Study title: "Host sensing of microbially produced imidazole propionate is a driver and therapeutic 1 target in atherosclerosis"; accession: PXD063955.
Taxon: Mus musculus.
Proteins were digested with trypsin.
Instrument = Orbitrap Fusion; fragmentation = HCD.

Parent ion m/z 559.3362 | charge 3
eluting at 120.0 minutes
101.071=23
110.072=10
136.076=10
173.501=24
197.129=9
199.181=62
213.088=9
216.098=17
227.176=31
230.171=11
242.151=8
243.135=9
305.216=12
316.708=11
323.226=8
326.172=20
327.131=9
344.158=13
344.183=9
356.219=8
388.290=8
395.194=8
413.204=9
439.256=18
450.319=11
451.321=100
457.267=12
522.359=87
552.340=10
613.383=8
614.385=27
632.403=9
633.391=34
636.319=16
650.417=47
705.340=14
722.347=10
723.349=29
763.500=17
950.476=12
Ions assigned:
y1 +K[TMTpro]: 451.321
y2 +A: 522.359
y3 +Q: 650.417
y4 +L: 763.500
b2 +II: 227.176
b3 +E: 356.219
b4 +T: 457.267
y3-H2O: 632.403
y3-NH3: 633.391
b4-H2O: 439.256
b5-H2O: 552.340
a2: 199.181
internal SQ: 216.098
internal QL: 242.151
internal IE: 243.135
internal IET-H2O: 326.172
internal SQQ: 344.158
internal IET: 344.183
Q immonium: 101.071
cleaved tag: 305.216
Best hit: IIETLSQQLQAK[TMTpro]
Certainty: 0.99
Other contenders: n/a
Formula: C68[13C]7H131N17[15N]2O23; Mass error: +1.6 ppm; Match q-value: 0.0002; Taxon: Mus musculus; Measured neutral mass: 1674.987 Da; Order taken from the database: L5-Q8